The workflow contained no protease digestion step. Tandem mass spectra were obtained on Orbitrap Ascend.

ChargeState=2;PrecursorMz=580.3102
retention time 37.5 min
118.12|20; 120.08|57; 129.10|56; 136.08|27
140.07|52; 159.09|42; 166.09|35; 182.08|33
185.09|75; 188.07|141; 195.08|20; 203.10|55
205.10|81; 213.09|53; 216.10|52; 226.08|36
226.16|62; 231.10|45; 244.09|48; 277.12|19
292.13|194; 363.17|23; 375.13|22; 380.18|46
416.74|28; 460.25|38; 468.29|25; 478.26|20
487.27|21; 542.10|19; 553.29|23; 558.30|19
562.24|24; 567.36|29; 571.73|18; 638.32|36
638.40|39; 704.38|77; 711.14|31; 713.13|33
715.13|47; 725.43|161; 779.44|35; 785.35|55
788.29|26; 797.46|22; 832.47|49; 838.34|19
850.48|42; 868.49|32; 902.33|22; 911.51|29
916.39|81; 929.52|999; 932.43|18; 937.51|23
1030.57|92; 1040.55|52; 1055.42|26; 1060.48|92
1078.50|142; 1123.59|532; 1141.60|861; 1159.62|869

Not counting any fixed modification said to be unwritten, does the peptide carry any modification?
No.

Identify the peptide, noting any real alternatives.
ETPKNKVASW
Conf.: confident
Next best: none found

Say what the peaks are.
  929.52 y8
  1159.62 precursor
  292.13 y2
  1030.57 y9
  205.10 y1
  704.38 y6
  203.10 a2
  213.09 b2-H2O
  832.47 y7
  231.10 b2
  159.09 Imm-W
  850.48 b8-H2O
  638.40 int(PKNKVA)
  779.44 b7-H2O
  868.49 b8
  567.36 int(PKNKV)
  911.51 y8-H2O
  416.74 y7++
  468.29 int(PKNK)
  937.51 b9-H2O
  363.17 y3
  797.46 b7
  478.26 b9++

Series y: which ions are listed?
y1, y2, y3, y6, y7, y8 and y9.

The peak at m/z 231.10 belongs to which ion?
What appears at m/z 231.10 is b2, namely the first 2 residues (ET), charge 1+.